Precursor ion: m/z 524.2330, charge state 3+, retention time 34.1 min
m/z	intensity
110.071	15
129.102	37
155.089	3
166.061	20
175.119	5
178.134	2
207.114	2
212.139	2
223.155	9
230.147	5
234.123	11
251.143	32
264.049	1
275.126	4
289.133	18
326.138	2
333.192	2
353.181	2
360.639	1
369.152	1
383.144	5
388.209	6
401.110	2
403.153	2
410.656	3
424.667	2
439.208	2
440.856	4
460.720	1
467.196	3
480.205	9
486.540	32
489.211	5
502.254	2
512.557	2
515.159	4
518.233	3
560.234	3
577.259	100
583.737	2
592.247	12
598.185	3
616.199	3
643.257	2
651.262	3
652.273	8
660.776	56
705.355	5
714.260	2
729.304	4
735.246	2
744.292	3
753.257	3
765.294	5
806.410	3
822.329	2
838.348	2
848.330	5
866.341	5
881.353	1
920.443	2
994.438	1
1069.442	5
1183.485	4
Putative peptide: IHHNC[Methylthio]NTKPGC[Methylthio]VR
How sure: 99%
Not ruled out: none
Modified residues: methylthio (MMTS) blocking on C5 and methylthio (MMTS) blocking on C11
Molecular formula: C62H103N23O17S4
Error: -0.9 ppm
Explained intensity: 66%
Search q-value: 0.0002
Protein's organism: Heligmosomoides polygyrus
Observed mass: 1569.677 Da
Fragment assignments:
110.071	15	immonium H
129.102	37	n/a
155.089	3	n/a
166.061	20	n/a
175.119	5	y1
178.134	2	n/a
207.114	2	n/a
212.139	2	n/a
223.155	9	a2
230.147	5	n/a
234.123	11	n/a
251.143	32	n/a
264.049	1	int. NC[Methylthio]
275.126	4	int. HH
289.133	18	y5^2+
326.138	2	n/a
333.192	2	n/a
353.181	2	y6^2+
360.639	1	n/a
369.152	1	n/a
383.144	5	n/a
388.209	6	b3
401.110	2	n/a
403.153	2	n/a
410.656	3	n/a
424.667	2	b7-H2O^2+
439.208	2	n/a
440.856	4	y11^3+
460.720	1	y8^2+
467.196	3	n/a
480.205	9	y4
486.540	32	y12^3+
489.211	5	b8-NH3^2+
502.254	2	b4
512.557	2	n/a
515.159	4	n/a
518.233	3	precursor-H2O^3+
560.234	3	y5-NH3
577.259	100	y5
583.737	2	y10-NH3^2+
592.247	12	y10^2+
598.185	3	n/a
616.199	3	n/a
643.257	2	n/a
651.262	3	n/a
652.273	8	n/a
660.776	56	y11^2+
705.355	5	y6
714.260	2	n/a
729.304	4	y12^2+
735.246	2	n/a
744.292	3	n/a
753.257	3	n/a
765.294	5	b6
806.410	3	y7
822.329	2	n/a
838.348	2	a7
848.330	5	b7-H2O
866.341	5	b7
881.353	1	n/a
920.443	2	y8
994.438	1	b8
1069.442	5	y9
1183.485	4	y10

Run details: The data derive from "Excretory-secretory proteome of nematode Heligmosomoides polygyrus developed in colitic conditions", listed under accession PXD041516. The sample was obtained from Heligmosomoides polygyrus bakeri. The study compares the excretory-secretory proteins of Heligmosomoides polygyrus bakeri fourth-stage larvae, males and females, that developed in mice with dextran sulphate sodium-induced colitis or in untreated control mice. Larvae were collected six days after infection, cultured by sex, and their secreted proteins identified by LC-MS/MS. Conditions of this sample: material: excretory-secretory products; time: L4 stage (6 days post infection). Proteins were subjected to digestion with trypsin. Analysis was carried out on LTQ Orbitrap Elite.